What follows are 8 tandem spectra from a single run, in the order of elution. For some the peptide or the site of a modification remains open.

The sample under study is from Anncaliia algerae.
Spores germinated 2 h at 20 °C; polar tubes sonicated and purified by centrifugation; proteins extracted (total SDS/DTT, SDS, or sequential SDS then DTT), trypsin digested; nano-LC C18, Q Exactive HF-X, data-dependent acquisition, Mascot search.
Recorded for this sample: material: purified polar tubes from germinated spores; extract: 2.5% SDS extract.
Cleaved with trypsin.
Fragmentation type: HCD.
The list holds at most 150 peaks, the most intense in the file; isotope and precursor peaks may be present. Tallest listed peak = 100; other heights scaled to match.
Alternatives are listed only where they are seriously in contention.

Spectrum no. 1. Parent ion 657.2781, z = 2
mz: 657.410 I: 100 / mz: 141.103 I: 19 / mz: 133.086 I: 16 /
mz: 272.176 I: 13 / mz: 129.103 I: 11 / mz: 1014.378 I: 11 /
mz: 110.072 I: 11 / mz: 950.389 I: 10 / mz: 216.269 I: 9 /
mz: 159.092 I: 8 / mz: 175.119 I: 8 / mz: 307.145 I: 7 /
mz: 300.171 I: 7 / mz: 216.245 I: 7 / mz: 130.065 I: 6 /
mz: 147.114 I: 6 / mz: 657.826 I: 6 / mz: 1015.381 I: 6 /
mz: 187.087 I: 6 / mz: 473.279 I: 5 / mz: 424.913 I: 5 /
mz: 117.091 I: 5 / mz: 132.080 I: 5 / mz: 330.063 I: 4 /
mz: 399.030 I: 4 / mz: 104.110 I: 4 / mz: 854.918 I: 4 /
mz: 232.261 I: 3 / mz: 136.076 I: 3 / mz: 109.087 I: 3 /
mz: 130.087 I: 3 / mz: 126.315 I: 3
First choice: none found
Precursor neutral mass: 1312.542 Da

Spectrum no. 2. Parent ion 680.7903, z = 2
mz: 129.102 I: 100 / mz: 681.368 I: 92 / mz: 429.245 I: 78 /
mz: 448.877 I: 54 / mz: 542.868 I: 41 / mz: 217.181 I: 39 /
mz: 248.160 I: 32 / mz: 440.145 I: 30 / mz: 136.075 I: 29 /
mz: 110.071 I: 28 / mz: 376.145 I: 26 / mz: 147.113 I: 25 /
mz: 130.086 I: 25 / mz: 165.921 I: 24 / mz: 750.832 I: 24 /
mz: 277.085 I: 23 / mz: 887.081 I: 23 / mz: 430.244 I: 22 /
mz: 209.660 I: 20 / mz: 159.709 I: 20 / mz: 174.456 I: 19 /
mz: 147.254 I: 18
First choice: M(+15.99)EYAEYEPANK 80% or none of these 20%
Precursor neutral mass: 1359.566 Da
Peak identities: y1-H2O at 129.102; y1-NH3 at 130.086; Imm-Y at 136.075; y1 at 147.113; b2 at 277.085; y4 at 429.245; b3 at 440.145

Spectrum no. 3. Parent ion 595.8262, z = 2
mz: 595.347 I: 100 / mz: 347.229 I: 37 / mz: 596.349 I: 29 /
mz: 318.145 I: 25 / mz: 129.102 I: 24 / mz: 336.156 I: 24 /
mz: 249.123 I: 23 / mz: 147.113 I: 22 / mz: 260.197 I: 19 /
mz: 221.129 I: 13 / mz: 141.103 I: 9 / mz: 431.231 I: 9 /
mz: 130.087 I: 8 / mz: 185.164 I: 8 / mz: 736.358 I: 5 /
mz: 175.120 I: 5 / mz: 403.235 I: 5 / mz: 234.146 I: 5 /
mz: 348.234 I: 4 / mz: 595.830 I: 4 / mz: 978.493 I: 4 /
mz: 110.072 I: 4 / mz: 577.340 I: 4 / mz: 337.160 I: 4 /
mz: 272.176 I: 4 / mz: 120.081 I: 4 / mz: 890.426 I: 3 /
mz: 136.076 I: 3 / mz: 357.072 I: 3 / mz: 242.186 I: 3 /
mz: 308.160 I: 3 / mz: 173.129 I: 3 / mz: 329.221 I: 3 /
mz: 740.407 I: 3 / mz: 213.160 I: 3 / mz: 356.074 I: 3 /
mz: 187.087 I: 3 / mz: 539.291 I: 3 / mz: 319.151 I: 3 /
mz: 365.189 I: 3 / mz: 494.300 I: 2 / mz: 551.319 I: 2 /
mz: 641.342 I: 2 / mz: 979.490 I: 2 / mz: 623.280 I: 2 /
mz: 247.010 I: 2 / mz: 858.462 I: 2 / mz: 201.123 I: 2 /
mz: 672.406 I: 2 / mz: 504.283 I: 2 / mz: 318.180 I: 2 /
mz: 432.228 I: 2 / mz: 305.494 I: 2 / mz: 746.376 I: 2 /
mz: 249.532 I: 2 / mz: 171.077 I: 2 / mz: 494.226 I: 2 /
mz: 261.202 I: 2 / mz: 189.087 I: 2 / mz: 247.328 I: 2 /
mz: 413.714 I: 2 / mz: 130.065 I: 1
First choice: IVNKLEEMSK 99%
Chemical formula: C51H91N13O17S | Precursor mass error: +0.2 ppm | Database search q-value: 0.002 | From protein: PWWP domain-containing protein (H312_01537, A0A059F291) | Precursor neutral mass: 1189.638 Da
Peak identities: y1-H2O at 129.102; y1-NH3 at 130.087; y1 at 147.113; a2 at 185.164; b2 at 213.160; y2 at 234.146; y3 at 365.189; y4 at 494.226; y9++ at 539.291; precursor++ at 595.830; y5 at 623.280; y6 at 736.358; y8 at 978.493; y8 M+1 at 979.490

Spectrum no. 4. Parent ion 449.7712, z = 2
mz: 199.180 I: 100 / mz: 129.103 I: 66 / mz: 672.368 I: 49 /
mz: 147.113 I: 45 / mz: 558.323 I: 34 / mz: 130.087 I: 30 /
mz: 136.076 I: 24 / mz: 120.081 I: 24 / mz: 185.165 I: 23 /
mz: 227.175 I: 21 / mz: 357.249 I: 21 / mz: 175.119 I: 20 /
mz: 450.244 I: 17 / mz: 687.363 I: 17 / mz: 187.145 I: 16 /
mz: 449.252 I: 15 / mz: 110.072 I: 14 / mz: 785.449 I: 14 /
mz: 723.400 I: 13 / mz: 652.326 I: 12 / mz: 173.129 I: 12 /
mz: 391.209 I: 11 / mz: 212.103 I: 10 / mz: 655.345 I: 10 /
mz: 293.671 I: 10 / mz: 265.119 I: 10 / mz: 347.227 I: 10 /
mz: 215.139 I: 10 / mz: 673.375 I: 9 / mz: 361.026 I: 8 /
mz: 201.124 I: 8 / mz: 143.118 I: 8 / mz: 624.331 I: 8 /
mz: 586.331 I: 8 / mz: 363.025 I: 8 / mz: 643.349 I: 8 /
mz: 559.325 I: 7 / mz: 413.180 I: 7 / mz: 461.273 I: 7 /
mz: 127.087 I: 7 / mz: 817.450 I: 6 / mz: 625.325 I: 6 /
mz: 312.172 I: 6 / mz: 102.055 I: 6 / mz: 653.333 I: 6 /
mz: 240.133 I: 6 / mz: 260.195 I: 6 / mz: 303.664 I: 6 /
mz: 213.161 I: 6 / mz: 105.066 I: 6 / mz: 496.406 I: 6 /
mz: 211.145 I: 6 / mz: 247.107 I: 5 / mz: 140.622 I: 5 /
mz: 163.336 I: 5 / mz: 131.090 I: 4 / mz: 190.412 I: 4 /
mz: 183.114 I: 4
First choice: LINPNSIK 99%
Chemical formula: C40H71N11O12 | Precursor mass error: -0.6 ppm | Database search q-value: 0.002 | From protein: Uncharacterized protein (H312_01970, A0A059F044) | Precursor neutral mass: 897.528 Da
Peak identities: y1-H2O at 129.103; y1-NH3 at 130.087; y1-NH3 M+1 at 131.090; y1 at 147.113; internal-SI-CO at 173.129; internal-SI-H2O at 183.114; a2 at 199.180; internal-SI at 201.124; internal-NP at 212.103; b2 at 227.175; y2 at 260.195; y3 at 347.227; internal-NPNS at 413.180; y4 at 461.273; y5 at 558.323; y5 M+1 at 559.325; y6-NH3 at 655.345; y6 at 672.368; y6 M+1 at 673.375; y7 at 785.449

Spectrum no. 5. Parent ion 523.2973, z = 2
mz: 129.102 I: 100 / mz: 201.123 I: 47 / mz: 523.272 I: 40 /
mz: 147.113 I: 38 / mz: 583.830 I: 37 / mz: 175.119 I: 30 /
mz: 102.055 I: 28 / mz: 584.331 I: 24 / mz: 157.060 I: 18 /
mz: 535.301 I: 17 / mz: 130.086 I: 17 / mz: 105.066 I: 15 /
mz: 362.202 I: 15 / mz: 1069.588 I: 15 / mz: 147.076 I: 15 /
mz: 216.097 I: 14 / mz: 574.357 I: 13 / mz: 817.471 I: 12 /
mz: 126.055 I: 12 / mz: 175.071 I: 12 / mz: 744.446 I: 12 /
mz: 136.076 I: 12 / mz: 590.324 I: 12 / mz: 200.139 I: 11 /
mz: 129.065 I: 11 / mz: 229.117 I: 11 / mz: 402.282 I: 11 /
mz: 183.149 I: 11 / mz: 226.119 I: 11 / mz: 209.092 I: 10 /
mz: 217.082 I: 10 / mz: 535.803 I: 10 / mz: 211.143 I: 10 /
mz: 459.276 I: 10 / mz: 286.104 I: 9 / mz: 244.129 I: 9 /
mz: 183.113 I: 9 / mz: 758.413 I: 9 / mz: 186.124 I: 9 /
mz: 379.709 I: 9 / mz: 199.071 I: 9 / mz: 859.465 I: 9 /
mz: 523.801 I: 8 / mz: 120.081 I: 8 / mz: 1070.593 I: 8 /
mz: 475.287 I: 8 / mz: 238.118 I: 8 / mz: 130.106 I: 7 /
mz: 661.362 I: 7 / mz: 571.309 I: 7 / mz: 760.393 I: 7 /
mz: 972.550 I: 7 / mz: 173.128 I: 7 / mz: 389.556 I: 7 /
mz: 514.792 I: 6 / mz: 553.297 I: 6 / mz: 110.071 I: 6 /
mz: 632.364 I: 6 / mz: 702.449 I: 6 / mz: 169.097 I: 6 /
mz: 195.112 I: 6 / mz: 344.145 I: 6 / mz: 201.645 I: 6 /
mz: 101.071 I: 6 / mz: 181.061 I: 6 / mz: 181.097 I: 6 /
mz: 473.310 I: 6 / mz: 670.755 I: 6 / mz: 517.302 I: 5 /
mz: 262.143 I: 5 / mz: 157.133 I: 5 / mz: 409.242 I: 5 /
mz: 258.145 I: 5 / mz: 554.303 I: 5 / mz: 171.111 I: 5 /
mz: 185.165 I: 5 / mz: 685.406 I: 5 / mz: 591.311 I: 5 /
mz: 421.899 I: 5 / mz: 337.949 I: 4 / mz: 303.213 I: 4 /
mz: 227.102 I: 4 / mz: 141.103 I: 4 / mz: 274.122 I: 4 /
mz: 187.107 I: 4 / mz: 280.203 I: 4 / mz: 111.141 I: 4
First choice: DLDKVISQK 95%
Chemical formula: C45H80N12O16 | Precursor mass error: -1.4 ppm | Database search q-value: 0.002 | From protein: tryptophan--tRNA ligase (H312_00780, A0A059F3F9) | Precursor neutral mass: 1044.580 Da
Peak identities: Imm-Q at 101.071; y1-H2O at 129.102; y1-NH3 at 130.086; y1-H2O M+1 at 130.106; y1 at 147.113; a2 at 201.123; b2 at 229.117; y2-NH3 at 258.145; b3 at 344.145; y3 at 362.202; y7++ at 409.242; y4 at 475.287; precursor-NH3++ at 514.792; b5-H2O at 553.297; b5 at 571.309; y5 at 574.357; y6 at 702.449; y7 at 817.471

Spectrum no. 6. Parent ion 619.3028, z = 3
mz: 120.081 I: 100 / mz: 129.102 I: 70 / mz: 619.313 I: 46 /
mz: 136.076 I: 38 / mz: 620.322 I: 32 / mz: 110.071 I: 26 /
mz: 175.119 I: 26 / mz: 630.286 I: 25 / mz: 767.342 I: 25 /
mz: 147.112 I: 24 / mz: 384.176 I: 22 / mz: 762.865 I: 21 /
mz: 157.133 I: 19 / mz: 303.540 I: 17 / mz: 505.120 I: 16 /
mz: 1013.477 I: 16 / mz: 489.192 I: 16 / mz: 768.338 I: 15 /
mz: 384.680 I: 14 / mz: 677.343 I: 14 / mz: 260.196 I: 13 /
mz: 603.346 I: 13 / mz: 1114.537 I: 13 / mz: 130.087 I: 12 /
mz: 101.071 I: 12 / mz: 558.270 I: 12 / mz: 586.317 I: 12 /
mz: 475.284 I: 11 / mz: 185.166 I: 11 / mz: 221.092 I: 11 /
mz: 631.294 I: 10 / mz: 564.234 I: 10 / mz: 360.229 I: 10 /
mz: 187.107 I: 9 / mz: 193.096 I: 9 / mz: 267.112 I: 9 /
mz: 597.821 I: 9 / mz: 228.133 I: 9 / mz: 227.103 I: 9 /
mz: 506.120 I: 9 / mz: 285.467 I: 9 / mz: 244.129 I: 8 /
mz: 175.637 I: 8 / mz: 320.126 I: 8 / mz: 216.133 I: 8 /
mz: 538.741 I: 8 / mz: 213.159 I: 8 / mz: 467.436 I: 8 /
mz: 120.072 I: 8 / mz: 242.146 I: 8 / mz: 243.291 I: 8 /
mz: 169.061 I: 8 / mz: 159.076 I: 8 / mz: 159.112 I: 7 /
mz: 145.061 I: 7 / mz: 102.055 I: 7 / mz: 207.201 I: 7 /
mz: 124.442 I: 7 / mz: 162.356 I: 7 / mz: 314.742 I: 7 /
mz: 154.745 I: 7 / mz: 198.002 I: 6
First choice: KDVNEGVTFVHEYYR 85% or none of these 15%
Chemical formula: C84H122N22O26 | Precursor mass error: -1.9 ppm | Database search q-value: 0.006 | From protein: NTF2 domain-containing protein (H312_01322, A0A059F228) | Precursor neutral mass: 1854.887 Da
Peak identities: Imm-E at 102.055; Imm-H at 110.071; Imm-F at 120.081; Imm-Y at 136.076; y1 at 175.119; a2 at 216.133; b2-NH3 at 227.103; b2 at 244.129; y5++ at 384.176; y5++ M+1 at 384.680; y4 at 630.286; y4 M+1 at 631.294; y5 at 767.342; y5 M+1 at 768.338; y7 at 1013.477; y8 at 1114.537

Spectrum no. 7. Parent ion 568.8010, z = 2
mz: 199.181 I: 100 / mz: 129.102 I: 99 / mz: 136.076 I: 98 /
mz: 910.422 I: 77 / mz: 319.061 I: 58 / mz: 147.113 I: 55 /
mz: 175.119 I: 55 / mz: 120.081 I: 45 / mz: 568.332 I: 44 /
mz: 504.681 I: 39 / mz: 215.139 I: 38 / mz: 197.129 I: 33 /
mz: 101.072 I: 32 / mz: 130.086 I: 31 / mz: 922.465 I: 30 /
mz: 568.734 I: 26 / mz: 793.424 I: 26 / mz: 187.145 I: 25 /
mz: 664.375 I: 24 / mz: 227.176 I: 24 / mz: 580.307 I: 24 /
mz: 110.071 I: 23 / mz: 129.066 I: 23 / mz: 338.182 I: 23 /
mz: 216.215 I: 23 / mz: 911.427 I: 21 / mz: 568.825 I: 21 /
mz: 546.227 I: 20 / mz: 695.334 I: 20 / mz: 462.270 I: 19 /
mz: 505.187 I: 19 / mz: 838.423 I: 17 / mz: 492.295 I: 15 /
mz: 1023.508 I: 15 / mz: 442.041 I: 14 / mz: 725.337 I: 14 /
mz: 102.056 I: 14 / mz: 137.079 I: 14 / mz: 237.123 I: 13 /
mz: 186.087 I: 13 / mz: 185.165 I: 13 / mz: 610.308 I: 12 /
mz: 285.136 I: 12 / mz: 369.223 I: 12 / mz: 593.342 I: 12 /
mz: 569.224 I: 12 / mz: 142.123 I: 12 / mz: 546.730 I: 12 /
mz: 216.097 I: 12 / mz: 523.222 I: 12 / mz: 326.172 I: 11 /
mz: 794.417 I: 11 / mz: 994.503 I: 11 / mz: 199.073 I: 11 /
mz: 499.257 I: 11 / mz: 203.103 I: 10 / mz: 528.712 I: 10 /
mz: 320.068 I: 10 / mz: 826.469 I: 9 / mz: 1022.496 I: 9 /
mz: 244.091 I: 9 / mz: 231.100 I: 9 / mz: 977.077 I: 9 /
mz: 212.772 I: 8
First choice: LLSQDLEYR 85% or none of these 15%
Chemical formula: C50H81N13O17 | Precursor mass error: +0.1 ppm | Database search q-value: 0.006 | From protein: TATA box binding protein associated factor (TAF) histone-like fold domain-containing protein (H312_03294, A0A059EWL6) | Precursor neutral mass: 1135.587 Da
Peak identities: Imm-Q at 101.072; Imm-E at 102.056; Imm-Y at 136.076; Imm-Y M+1 at 137.079; y1 at 175.119; a2 at 199.181; b2 at 227.176; y2 at 338.182; y4 at 580.307; y5 at 695.334; y7 at 910.422; y7 M+1 at 911.427; y8 at 1023.508

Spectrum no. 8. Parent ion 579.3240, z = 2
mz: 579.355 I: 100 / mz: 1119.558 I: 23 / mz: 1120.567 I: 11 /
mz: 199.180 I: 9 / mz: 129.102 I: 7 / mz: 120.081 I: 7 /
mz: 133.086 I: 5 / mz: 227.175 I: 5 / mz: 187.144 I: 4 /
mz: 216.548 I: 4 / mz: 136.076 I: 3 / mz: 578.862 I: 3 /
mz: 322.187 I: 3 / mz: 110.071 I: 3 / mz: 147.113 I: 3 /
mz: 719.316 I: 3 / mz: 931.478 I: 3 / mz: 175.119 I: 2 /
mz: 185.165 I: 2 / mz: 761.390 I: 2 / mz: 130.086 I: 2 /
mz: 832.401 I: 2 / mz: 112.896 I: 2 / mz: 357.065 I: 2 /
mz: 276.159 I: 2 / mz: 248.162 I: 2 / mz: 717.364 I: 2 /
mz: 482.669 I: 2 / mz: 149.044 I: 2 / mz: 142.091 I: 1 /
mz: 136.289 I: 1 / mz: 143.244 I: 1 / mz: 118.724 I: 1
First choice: IIVIDVNDEK 95%
Chemical formula: C51H88N12O18 | Precursor mass error: -0.4 ppm | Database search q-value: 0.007 | From protein: inorganic diphosphatase (H312_00354, A0A059F5S9) | Precursor neutral mass: 1156.633 Da
Peak identities: y1-H2O at 129.102; y1-NH3 at 130.086; y1 at 147.113; a2 at 199.180; b2 at 227.175; y2 at 276.159; y6 at 719.316; y7 at 832.401; y8 at 931.478